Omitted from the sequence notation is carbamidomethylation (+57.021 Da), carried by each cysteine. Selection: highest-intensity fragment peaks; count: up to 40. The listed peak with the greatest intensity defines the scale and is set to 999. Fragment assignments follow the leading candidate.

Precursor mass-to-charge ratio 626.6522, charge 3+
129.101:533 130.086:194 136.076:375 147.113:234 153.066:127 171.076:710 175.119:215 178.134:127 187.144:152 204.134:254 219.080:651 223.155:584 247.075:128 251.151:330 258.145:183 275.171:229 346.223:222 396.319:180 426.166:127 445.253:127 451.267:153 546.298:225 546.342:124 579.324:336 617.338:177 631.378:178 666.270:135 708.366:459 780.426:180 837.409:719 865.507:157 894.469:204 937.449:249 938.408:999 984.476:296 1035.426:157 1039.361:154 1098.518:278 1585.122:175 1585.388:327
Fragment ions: 129.101 y1-H2O, 130.086 y1-NH3, 147.113 y1, 223.155 a2, 251.151 b2, 258.145 y2-H2O, 346.223 b3-H2O, 451.267 b4, 546.342 b5-H2O, 579.324 y4, 708.366 y5, 780.426 b7, 837.409 y6, 894.469 b8, 984.476 y7, 1098.518 y8
Top hit: HILSLTDNFEEFREK
Chance of being right: 0.99
Modifications: none
Formula: C84H128N22O27
Error: +1.5 ppm
Explained intensity: 44%
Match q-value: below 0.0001
Observed mass: 1876.935 Da
Stretches of unproven order: H1-I2, L3-S4, L5-D7, F12-E14

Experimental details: The biological material was derived from Schistosoma mansoni. The sample: material: esophageal fragment; time: adult, 45 days after mouse infection. Proteolysis was carried out with trypsin.